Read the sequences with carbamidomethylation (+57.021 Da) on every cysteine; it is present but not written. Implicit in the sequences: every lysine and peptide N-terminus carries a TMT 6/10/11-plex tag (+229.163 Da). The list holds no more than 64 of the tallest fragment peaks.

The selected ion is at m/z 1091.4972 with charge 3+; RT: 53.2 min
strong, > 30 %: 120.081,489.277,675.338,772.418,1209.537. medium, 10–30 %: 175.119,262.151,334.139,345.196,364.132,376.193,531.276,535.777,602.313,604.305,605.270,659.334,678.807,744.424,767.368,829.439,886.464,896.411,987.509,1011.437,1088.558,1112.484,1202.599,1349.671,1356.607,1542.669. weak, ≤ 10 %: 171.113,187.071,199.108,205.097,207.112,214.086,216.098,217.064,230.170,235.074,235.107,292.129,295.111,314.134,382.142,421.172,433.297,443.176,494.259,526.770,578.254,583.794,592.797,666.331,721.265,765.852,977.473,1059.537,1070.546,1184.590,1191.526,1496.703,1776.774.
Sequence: DWAGIGGTTNFM[+15.9949]SFGEFPTDEYDLNSR
Conf.: high
Mods: oxidation on M12; Intensity explained: 86%; Bond coverage: 24 of 26; Protein: Periplasmic [NiFe] hydrogenase large subunit (DQK91_07035, A0A6P1ZIP9); Protein positions: 273-299; Neutral mass: 3271.470 Da; Residues whose order the peaks leave open: S13-F14, G15-E16
Peak identities: y10 1209.537, b5 772.418, Imm-F 120.081, y4 489.277, b3 602.313, b4 659.334, y11 1356.607, y10^2+ 605.270, y3 376.193, b10 1202.599, y5 604.305, y7 896.411, y6 767.368, y2 262.151, b6 829.439, y13 1542.669, b8 987.509, b7 886.464, FGE internal 334.139, b9 1088.558, b11 1349.671, a5 744.424, b1 345.196, y11^2+ 678.807, y8 1011.437, FM[+15.9949]S-18 internal 364.132, y9 1112.484, y1 175.119, b2 531.276, PTDE internal 443.176, GE internal 187.071, M[+15.9949]S internal 235.074, FM[+15.9949]S internal 382.142, GI internal 171.113, SF internal 235.107, SF-28 internal 207.112, y10-18 1191.526, M[+15.9949]S-18 internal 217.064, SFG internal 292.129, PTD internal 314.134, PT internal 199.108, b12 1496.703, b9-18 1070.546, FM[+15.9949] internal 295.111, PTDEYD internal 721.265, cleaved tag 230.170, TN internal 216.098, SFGE internal 421.172, b10-18 1184.590, FG internal 205.097, y15 1776.774

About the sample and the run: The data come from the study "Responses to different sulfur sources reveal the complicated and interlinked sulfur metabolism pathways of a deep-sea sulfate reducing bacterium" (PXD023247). The sample material stems from Oceanidesulfovibrio marinus. Sample conditions: run type: fraction series; strain: CS1; material: cells. The protease here was trypsin. Precursors were fragmented using HCD; instrument: Q Exactive Plus.